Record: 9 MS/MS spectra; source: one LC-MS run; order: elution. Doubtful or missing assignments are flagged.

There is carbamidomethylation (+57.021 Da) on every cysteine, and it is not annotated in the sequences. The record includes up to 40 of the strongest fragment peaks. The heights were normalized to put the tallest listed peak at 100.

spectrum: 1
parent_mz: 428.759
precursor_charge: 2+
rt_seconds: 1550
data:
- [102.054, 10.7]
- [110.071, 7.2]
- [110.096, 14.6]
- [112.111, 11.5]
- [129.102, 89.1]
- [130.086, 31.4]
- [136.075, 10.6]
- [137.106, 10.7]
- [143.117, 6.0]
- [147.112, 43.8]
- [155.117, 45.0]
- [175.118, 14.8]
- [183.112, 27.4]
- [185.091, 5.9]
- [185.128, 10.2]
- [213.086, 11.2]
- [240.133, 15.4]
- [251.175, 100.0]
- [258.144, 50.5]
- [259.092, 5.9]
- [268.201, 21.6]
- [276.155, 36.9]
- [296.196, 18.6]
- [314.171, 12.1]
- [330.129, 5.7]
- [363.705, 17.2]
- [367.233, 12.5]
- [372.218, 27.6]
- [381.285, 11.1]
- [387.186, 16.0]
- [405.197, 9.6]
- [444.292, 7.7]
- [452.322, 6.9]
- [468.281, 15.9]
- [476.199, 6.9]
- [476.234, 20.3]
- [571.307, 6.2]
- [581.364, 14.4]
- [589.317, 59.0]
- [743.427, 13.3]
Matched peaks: none
Best candidate: none found
Precursor neutral mass: 855.503 Da

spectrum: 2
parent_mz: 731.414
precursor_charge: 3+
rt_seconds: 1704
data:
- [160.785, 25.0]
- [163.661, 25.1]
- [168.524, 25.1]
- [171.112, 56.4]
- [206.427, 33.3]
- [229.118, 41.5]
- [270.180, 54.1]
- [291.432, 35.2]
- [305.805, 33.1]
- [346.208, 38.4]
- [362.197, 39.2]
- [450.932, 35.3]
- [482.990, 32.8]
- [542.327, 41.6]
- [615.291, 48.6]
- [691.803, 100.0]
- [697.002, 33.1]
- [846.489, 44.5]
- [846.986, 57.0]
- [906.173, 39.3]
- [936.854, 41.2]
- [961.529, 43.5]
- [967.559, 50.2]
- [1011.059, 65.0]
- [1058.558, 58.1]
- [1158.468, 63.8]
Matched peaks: 346.21 (y3 +AQK) | 542.33 (y5 +PV) | 967.56 (y9) | 846.49 (y16++) | 961.53 (y18++ +ET) | 1011.06 (y19++ +V) | 171.11 (b2 +AV) | 270.18 (b3 +V) | 846.99 (y16++ isotope)
Best candidate: AVVETPKAVVETPKAEPVAQK as its M+1 isotope (0.90)
Modifications: none
Formula: C98H167N25O31
Precursor neutral mass: 2191.220 Da (M+1 peak)

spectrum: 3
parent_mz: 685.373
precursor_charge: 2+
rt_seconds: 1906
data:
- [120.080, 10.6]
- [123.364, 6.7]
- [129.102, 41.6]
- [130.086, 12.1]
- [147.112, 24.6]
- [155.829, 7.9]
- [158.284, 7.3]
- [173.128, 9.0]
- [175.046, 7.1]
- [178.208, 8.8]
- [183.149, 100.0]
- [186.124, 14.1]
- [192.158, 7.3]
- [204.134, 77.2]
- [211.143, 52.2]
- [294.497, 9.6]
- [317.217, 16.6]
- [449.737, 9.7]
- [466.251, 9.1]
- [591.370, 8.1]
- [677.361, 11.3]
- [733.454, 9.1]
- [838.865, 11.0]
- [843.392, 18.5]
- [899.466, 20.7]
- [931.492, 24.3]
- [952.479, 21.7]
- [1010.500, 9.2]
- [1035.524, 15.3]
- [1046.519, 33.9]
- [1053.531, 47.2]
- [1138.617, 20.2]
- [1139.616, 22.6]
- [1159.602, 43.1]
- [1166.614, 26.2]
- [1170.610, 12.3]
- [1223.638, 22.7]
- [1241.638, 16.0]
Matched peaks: 147.11 (y1 +K) | 204.13 (y2 +G) | 317.22 (y3 +I) | 931.49 (y8) | 466.25 (y8++) | 1046.52 (y9 +D) | 1159.60 (y10 +I) | 211.14 (b2 +[+26.0157]-AL) | 952.48 (b8) | 1053.53 (b9 +T) | 1166.61 (b10 +I) | 1223.64 (b11 +G) | 129.10 (y1-H2O) | 130.09 (y1-NH3) | 186.12 (y2-H2O) | 1035.52 (b9-H2O) | 183.15 (a2) | 1138.62 (a10) | 1139.62 (a10 isotope)
Best candidate: [+26.0157]-ALIDNRNETIGK (0.70)
Precursor neutral mass: 1368.731 Da

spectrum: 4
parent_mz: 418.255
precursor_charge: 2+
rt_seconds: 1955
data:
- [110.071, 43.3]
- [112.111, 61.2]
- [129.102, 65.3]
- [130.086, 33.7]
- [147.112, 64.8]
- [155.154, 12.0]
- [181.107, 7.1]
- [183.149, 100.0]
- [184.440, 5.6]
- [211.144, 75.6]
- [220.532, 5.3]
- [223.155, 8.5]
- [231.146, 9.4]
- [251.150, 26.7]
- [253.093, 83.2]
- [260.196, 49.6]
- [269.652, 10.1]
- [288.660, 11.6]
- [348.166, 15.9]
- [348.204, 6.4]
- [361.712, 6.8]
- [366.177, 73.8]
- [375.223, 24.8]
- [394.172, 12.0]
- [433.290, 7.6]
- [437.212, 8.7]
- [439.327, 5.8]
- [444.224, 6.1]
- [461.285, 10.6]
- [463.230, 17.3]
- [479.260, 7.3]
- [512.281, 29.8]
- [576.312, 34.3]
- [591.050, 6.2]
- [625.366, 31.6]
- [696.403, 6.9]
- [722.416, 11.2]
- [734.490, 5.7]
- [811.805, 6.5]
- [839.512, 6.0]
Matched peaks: 147.11 (y1 +K) | 260.20 (y2 +L) | 375.22 (y3 +D) | 512.28 (y4 +H) | 625.37 (y5 +L) | 696.40 (y6 +A) | 211.14 (b2 +[+26.0157]-IA) | 461.29 (b4 +LH) | 231.15 (b4++) | 576.31 (b5 +D) | 288.66 (b5++) | 129.10 (y1-H2O) | 130.09 (y1-NH3) | 112.11 (a1) | 183.15 (a2) | 433.29 (a4) | 223.16 (int LH-CO) | 251.15 (int LH) | 253.09 (int HD) | 366.18 (int LHD) | 437.21 (int ALHD) | 479.26 (int LHDL) | 110.07 (imm. H)
Best candidate: [+26.0157]-IALHDLK (0.80)
Precursor neutral mass: 834.495 Da

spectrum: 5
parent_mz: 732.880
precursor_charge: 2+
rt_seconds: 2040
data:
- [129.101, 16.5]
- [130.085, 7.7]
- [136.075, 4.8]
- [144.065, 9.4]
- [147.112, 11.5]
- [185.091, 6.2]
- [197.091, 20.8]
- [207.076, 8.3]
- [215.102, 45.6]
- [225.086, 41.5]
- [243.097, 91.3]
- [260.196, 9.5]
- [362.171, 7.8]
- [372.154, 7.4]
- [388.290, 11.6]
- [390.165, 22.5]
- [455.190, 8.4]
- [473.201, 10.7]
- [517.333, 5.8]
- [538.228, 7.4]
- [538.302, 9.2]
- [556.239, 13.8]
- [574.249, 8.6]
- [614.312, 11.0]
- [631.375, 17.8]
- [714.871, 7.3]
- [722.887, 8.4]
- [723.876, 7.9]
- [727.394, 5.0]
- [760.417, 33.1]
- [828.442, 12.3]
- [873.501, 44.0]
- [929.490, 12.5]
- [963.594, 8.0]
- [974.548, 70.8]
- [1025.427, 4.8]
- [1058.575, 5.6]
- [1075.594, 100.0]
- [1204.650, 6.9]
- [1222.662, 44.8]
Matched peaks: 147.11 (y1 +K) | 260.20 (y2 +I) | 388.29 (y3 +K) | 517.33 (y4 +E) | 631.38 (y5 +N) | 760.42 (y6 +E) | 873.50 (y7 +I) | 974.55 (y8 +T) | 1075.59 (y9 +T) | 538.30 (y9++) | 1222.66 (y10 +F) | 243.10 (b2 +[+42.0106]-EA) | 390.17 (b3 +F) | 129.10 (y1-H2O) | 130.09 (y1-NH3) | 1058.58 (y9-NH3) | 1204.65 (y10-H2O) | 225.09 (b2-H2O) | 372.15 (b3-H2O) | 473.20 (b4-H2O) | 574.25 (b5-H2O) | 144.07 (a1) | 215.10 (a2) | 362.17 (a3) | 723.88 (parent-H2O++)
Best candidate: [+42.0106]-EAFTTIENEKIK (0.65)
Precursor neutral mass: 1463.745 Da

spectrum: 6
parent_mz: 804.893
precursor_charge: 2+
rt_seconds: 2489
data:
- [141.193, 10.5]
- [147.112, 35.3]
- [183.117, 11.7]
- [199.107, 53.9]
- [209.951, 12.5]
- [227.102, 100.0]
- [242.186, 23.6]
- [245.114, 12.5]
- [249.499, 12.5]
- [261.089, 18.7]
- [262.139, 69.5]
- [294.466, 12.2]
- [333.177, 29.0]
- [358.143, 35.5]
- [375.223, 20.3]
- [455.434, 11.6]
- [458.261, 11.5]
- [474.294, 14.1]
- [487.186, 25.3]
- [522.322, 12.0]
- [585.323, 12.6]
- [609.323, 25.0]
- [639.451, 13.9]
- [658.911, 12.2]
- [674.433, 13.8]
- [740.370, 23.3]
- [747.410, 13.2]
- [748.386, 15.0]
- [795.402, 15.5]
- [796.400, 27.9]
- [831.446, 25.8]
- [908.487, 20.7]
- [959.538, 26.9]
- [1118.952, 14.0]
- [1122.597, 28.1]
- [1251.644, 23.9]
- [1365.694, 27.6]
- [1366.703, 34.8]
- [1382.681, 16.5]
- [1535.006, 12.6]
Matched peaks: 147.11 (y1 +K) | 262.14 (y2 +D) | 375.22 (y3 +L) | 474.29 (y4 +V) | 831.45 (y7 +IDE) | 959.54 (y8 +K) | 1122.60 (y9 +Y) | 1251.64 (y10 +E) | 1382.68 (y11 +M) | 227.10 (b2 +[+26.0157]-EA) | 358.14 (b3 +M) | 487.19 (b4 +E) | 245.11 (y2-NH3) | 585.32 (y5-H2O) | 199.11 (a2) | 242.19 (int KI) | 261.09 (int ME)
Best candidate: [+26.0157]-EAMEYKIDEVLDK (0.90)
Modifications: an acetaldehyde adduct on the N-terminus
Precursor neutral mass: 1607.771 Da

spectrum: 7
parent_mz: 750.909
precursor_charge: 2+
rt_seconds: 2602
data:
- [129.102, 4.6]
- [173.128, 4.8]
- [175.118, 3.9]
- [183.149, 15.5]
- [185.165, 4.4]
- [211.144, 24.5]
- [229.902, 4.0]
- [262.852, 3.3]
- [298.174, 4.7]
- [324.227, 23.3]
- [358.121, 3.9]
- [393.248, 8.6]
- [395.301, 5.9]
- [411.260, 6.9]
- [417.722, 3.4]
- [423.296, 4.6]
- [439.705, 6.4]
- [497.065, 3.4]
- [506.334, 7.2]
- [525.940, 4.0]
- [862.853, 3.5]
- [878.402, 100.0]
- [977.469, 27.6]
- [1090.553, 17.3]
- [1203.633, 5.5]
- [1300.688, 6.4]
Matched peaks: 175.12 (y1 +R) | 878.40 (y8) | 439.71 (y8++) | 977.47 (y9 +V) | 1090.55 (y10 +L) | 1203.63 (y11 +L) | 1300.69 (y12 +P) | 298.17 (b3 +SLP) | 411.26 (b4 +L) | 393.25 (b4-H2O) | 506.33 (b5-H2O) | 173.13 (a2) | 183.15 (int LP-CO) | 211.14 (int LP) | 324.23 (int LPL) | 423.30 (int PLLV)
Best candidate: SLPLLVP[+15.9949]M[+15.9949]SEVAGR (0.35)
Precursor neutral mass: 1499.803 Da

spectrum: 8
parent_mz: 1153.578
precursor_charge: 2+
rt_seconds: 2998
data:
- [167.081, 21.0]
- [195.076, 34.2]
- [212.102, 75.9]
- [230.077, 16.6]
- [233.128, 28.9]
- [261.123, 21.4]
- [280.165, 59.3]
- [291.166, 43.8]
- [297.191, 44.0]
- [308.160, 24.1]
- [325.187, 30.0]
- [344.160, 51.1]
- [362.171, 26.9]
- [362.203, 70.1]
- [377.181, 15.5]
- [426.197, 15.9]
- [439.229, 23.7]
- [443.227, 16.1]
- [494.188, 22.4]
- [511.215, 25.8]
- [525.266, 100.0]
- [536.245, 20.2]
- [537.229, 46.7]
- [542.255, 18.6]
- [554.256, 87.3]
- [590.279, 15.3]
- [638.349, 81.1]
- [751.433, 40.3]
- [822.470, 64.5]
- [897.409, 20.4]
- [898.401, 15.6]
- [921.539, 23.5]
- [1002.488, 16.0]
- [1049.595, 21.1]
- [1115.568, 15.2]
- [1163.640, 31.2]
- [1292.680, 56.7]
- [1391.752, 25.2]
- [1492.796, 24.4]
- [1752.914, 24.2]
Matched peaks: 291.17 (y3 +GSK) | 362.20 (y4 +A) | 525.27 (y5 +Y) | 638.35 (y6 +I) | 751.43 (y7 +I) | 822.47 (y8 +A) | 921.54 (y9 +V) | 1049.60 (y10 +Q) | 1163.64 (y11 +N) | 1292.68 (y12 +E) | 1391.75 (y13 +V) | 1492.80 (y14 +T) | 1752.91 (y16 +PY) | 212.10 (b2 +[+26.0157]-QG) | 325.19 (b3 +L) | 439.23 (b4 +N) | 554.26 (b5 +D) | 195.08 (b2-NH3) | 308.16 (b3-NH3) | 536.25 (b5-H2O) | 537.23 (b5-NH3) | 897.41 (b8-H2O) | 297.19 (a3) | 230.08 (int ND) | 233.13 (int PY-CO) | 261.12 (int PY) | 344.16 (int PYT-H2O) | 362.17 (int PYT) | 590.28 (int PYTVE)
Best candidate: [+26.0157]-QGLNDPYTVENQVAIIYAGSK (0.75)
Precursor neutral mass: 2305.141 Da

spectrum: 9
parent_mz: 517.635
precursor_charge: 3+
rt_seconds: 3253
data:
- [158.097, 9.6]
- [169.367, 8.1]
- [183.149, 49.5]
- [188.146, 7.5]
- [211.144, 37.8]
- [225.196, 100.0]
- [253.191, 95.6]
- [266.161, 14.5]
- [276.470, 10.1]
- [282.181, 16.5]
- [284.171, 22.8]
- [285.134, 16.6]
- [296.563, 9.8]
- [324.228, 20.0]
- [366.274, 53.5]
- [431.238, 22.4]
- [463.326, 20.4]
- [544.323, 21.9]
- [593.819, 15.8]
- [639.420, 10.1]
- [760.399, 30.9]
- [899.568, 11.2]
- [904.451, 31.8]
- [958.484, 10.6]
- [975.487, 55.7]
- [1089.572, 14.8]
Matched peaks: 284.17 (y2 +HK) | 431.24 (y3 +F) | 544.32 (y4 +I) | 760.40 (y6 +SE) | 904.45 (y8 +GS) | 975.49 (y9 +A) | 253.19 (b2 +[+26.0157]-II) | 366.27 (b3 +I) | 463.33 (b4 +P) | 266.16 (y2-H2O) | 225.20 (a2) | 183.15 (int IP-CO) | 211.14 (int IP) | 282.18 (int PLA) | 285.13 (int FH) | 324.23 (int IIP)
Best candidate: [+26.0157]-IIIPLAGSSEIFHK (0.90)
Modifications: an acetaldehyde adduct on the N-terminus
Precursor neutral mass: 1549.883 Da

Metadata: Sampled organism(s): Flavobacterium johnsoniae UW101. The sample: strain: UW101; extract: SDS-PAGE gel bands, trypsin digest. The digestion used trypsin. The mass spectrometer was Orbitrap Fusion Lumos.